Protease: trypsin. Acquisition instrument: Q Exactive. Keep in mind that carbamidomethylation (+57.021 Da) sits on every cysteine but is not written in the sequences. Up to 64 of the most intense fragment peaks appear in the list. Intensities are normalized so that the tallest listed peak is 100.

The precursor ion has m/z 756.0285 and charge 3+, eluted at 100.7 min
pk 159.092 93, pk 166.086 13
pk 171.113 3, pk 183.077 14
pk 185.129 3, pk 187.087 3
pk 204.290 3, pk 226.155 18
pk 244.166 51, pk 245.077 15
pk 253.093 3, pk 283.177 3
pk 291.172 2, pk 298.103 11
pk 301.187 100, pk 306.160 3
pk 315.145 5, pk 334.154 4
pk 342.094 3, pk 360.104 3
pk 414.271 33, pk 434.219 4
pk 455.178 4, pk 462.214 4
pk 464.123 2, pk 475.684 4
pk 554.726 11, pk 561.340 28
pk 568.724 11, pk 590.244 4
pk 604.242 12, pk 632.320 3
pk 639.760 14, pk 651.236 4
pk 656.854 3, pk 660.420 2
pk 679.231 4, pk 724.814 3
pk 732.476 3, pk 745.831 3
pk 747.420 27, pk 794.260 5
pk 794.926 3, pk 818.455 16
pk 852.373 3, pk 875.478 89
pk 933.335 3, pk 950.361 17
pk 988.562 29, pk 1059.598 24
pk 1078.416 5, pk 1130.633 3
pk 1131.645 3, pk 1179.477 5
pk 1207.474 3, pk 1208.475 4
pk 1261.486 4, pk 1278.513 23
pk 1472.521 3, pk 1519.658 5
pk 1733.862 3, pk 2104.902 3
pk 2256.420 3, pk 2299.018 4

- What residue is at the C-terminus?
  Lysine, symbol K.

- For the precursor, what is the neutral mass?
  2265.064 Da, obtained as 3 × (m/z − 1.00728).

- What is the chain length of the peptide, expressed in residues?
  20 residues in total.

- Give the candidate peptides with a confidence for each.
  [-17.0265]-QADEDHDRWAALGAWFLGPK (99%)

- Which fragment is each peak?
  - y2, 244.166
- y3, 301.187
- y4, 414.271
- y5, 561.340
- y6, 747.420
- y7, 818.455
- y8, 875.478
- y9, 988.562
- y10, 1059.598
- y11, 1130.633
- b2, 183.077
- b3, 298.103
- b6, 679.231
- b7, 794.260
- b8, 950.361
- b8²⁺, 475.684
- b9²⁺, 568.724
- b10, 1207.474
- b10²⁺, 604.242
- b11, 1278.513
- b11²⁺, 639.760
- b13²⁺, 724.814
- b14, 1519.658
- y2-H2O, 226.155
- y3-H2O, 283.177
- b8-NH3, 933.335
- b11-NH3, 1261.486
- a6, 651.236
- a10, 1179.477
- internal-LG, 171.113
- internal-AL, 185.129
- internal-DE, 245.077
- internal-DH, 253.093
- internal-WF-CO, 306.160
- internal-GAW, 315.145
- internal-WF, 334.154
- internal-DED-H2O, 342.094
- internal-DED, 360.104
- internal-GAWF, 462.214
- Imm-W, 159.092
- y11 isotope, 1131.645
- b10 isotope, 1208.475

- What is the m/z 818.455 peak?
  The peak at m/z 818.455 is assigned to y7, which represents the last 7 residues (AWFLGPK), charge 1+.

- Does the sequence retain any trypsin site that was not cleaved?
  It contains 1, located after R8.

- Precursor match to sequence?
  Referenced to the computed m/z of 756.0274, the error is +1.5 ppm.

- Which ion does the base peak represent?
  m/z 301.187 is identified as y3, representing the last 3 residues (GPK), charge 1+.